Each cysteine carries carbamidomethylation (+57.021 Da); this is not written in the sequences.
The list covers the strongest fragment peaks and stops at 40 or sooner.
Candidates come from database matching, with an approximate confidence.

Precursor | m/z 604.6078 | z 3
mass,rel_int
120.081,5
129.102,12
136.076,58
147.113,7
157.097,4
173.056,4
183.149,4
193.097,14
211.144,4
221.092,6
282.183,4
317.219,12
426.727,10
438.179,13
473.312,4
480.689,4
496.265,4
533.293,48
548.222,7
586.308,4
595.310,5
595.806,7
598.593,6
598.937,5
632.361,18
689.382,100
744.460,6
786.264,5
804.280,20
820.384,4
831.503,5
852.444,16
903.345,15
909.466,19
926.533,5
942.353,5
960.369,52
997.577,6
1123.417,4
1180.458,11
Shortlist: {"DGSYHEDVGYGVSEGLK": "99%"}
Molecular formula: C78H114N20O30
Error: +0.3 ppm
Explained intensity: 83%
Backbone bonds with an ion: 9 of 16
Neutral mass: 1810.802 Da
Order taken from the database: D1-G2, S3-D7, S13-E14, G15-L16
Peak labels:
- 147.113: y1 +K
- 317.219: y3 +GL
- 533.293: y5 +SE
- 632.361: y6 +V
- 689.382: y7 +G
- 852.444: y8 +Y
- 426.727: y8(2+)
- 909.466: y9 +G
- 820.384: y15(2+)
- 173.056: b2 +DG
- 804.280: b7
- 903.345: b8 +V
- 960.369: b9 +G
- 480.689: b9(2+)
- 1180.458: b11 +YG
- 129.102: y1-H2O
- 786.264: b7-H2O
- 942.353: b9-H2O
- 598.937: precursor-NH3(3+)
- 157.097: int(VG)
- 193.097: int(GY-CO)
- 221.092: int(GY)
- 136.076: imm. Y

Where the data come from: The sample: run type: standard. For these spectra the fragmentation method was HCD. Source: synthetic peptides.